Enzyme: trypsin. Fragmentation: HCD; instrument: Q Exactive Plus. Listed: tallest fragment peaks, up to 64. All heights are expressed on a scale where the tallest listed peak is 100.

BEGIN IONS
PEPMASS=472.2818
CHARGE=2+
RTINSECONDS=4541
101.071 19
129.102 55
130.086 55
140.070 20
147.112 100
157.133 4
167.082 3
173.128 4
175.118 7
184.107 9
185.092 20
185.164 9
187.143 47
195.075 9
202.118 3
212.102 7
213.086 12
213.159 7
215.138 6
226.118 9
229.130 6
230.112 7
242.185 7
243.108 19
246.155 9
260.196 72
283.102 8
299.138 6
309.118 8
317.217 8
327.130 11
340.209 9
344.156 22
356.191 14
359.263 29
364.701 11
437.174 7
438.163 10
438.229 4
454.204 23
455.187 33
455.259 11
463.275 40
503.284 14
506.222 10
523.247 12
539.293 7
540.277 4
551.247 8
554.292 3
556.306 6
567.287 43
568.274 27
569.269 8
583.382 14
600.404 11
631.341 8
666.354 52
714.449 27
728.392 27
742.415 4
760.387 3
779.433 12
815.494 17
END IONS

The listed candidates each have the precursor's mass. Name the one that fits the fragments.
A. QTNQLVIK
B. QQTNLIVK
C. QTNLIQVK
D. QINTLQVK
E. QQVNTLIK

Option A: QTNQLVIK.

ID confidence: almost certain
Fragment annotation:
  147.112 y1
  260.196 y2
  129.102 y1-H2O
  130.086 y1-NH3
  666.354 b6-H2O
  567.287 b5-H2O
  463.275 prec-H2O++
  455.187 b4-NH3
  359.263 y3
  714.449 y6
  568.274 b5-NH3
  454.204 b4-H2O
  344.156 b3
  243.108 int(NQ)
  101.071 a1
  815.494 y7
  583.382 y5-NH3
  356.191 int(NQL)
  779.433 b7-H2O
  213.086 b2-NH3
  327.130 b3-NH3
  600.404 y5
  455.259 int(NQLV)
  185.164 int(LV-CO)
  242.185 y2-H2O
  213.159 int(LV)
  230.112 b2
  212.102 b2-H2O
  202.118 a2